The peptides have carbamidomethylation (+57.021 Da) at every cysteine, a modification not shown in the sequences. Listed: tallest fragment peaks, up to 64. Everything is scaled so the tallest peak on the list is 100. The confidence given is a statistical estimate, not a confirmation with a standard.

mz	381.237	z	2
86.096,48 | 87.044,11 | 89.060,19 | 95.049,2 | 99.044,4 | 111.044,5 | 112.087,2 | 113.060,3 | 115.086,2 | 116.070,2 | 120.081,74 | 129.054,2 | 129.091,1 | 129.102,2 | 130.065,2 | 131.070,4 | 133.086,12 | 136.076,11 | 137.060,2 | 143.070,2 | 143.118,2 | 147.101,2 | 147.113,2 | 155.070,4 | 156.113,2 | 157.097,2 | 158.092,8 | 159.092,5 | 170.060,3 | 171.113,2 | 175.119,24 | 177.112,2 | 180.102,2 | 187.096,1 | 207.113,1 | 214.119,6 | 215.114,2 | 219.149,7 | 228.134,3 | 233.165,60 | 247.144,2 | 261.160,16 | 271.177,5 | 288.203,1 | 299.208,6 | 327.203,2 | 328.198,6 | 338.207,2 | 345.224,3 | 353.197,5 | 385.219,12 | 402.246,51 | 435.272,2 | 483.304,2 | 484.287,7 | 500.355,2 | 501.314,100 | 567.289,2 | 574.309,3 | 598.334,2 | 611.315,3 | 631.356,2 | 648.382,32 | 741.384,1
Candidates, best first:
1. LFVGGLR (0.99)
Modifications: none | Formula: C36H60N10O8 | Monoisotopic mass: 760.4596 Da | Bonds covered: 6 of 6 | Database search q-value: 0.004 | Source protein: Heterogeneous nuclear ribonucleoprotein 87F (Hrb87F, P48810) | Position in protein: 117-123 | Measured neutral mass: 760.459 Da
Fragment ions: {"175.119": "y_1", "288.203": "y_2", "345.224": "y_3", "402.246": "y_4", "501.314": "y_5", "648.382": "y_6", "261.160": "b_2", "158.092": "y_1-17", "271.177": "y_2-17", "328.198": "y_3-17", "385.219": "y_4-17", "484.287": "y_5-17", "631.356": "y_6-17", "233.165": "a_2", "129.102": "internal-VG-28", "143.118": "internal-GL-28", "157.097": "internal-VG", "171.113": "internal-GL", "214.119": "internal-VGG", "219.149": "internal-FV-28", "228.134": "internal-GGL", "247.144": "internal-FV", "327.203": "internal-VGGL", "86.096": "imm(L/I)", "112.087": "imm(R-17)", "120.081": "imm(F)"}

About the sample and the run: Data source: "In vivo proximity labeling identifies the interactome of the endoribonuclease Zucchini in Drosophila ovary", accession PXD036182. The sample under study is from Drosophila melanogaster. Sample details: material: ovary; extract: streptavidin-enriched biotinylated peptides. Protease: trypsin. Instrument and fragmentation method: Orbitrap Eclipse, HCD.